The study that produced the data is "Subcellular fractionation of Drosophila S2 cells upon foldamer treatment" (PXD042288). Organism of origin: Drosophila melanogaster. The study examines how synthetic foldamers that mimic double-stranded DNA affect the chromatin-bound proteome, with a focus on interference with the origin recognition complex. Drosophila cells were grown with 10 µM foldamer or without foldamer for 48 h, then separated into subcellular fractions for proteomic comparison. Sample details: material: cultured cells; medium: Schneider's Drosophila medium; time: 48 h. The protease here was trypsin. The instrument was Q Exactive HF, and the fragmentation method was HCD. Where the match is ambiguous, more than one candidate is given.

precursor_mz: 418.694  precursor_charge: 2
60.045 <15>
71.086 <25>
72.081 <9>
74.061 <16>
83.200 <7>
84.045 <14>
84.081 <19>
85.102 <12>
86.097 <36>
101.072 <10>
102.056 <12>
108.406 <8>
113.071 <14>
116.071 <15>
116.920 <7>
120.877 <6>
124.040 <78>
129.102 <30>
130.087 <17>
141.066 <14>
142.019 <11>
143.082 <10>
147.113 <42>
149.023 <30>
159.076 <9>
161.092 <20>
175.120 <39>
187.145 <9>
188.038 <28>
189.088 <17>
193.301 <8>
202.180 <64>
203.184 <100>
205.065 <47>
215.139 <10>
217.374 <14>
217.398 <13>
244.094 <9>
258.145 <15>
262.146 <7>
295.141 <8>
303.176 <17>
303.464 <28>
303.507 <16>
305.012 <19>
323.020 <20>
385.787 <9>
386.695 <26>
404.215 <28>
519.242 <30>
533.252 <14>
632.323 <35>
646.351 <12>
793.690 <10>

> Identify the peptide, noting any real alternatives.
GM[+15.9949]IDGAEK
Certainty: almost certain

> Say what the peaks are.
ion	m/z
y1+	147.113
y4+	404.215
y5+	519.242
y6+	632.323
b2+	205.065
y1-H2O+	129.102
y1-NH3+	130.087
y2-H2O+	258.145
b2-CH4SO+	141.066
precursor-CH4SO++	386.695
int. DGA	244.094
immonium E-H2O	84.045
immonium K-NH3	84.081
immonium L/I	86.097
immonium E	102.056

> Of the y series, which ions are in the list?
y1, y4, y5 and y6.

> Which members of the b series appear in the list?
b2.

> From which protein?
Hypoxia up-regulated protein 1 (Grp170, O46067), residues 765 to 772; number of other genes with the same peptide: 1.

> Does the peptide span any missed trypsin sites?
No.